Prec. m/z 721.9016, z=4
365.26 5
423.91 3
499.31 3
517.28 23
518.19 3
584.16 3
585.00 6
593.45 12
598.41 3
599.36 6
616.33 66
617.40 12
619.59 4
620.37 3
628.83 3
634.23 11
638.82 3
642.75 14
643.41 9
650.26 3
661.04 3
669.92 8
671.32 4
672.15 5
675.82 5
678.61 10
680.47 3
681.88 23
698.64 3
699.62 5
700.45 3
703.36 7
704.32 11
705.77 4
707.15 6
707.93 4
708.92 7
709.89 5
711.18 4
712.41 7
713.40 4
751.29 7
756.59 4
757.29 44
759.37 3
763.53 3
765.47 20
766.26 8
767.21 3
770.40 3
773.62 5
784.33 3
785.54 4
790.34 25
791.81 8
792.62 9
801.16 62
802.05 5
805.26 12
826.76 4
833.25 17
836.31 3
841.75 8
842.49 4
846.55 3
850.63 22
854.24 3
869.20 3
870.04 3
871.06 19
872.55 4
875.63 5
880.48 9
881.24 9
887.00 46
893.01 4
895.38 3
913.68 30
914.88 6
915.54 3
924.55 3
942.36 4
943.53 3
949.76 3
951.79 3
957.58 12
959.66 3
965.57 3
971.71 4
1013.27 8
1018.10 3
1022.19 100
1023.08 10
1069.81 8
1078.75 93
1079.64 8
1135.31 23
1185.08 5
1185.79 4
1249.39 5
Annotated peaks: 517.28 y4; 616.33 y5 +V; 842.49 y7 +LI; 971.71 y8 +E; 765.47 y13^2+; 801.16 y14^2+ +A; 850.63 y15^2+ +V; 887.00 y23^3+; 942.36 b8; 593.45 b10^2+ +NE; 678.61 b12^2+ +VA; 957.58 b17^2+; 1022.19 b18^2+ +E; 681.88 b18^3+; 1078.75 b19^2+ +L; 1135.31 b20^2+ +I; 757.29 b20^3+; 790.34 b21^3+ +V; 833.25 b22^3+ +E; 871.06 b23^3+ +L; 913.68 b24^3+ +Q; 1013.27 b18-18^2+; 518.19 y4 M+1; 617.40 y5 M+1; 943.53 b8 M+1
What it could be:
#1 LLSEKEELNEVATSKIEELIVELQK | near certain, 99%
Modified residues: none
Molecular formula: C127H218N30O45
Calculated monoisotopic mass: 2883.5692 Da
Mass error: +2.8 ppm
Protein match: Carbonic anhydrase (KIW84_053353, A0A9D5AIP4)
Protein positions: 16-40

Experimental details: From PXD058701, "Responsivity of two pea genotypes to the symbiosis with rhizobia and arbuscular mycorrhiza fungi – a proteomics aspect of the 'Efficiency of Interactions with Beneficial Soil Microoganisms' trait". The sample is from Lathyrus oleraceus. Sample conditions: strain: k-3358 (low responsive); material: root; treatment: non-inoculated control; time: 4 weeks growth; medium: non-sterile soil. The sample was digested using trypsin. Instrument: LTQ Orbitrap; fragmentation: CID. Expect fragment mass errors of up to 0.5 m/z.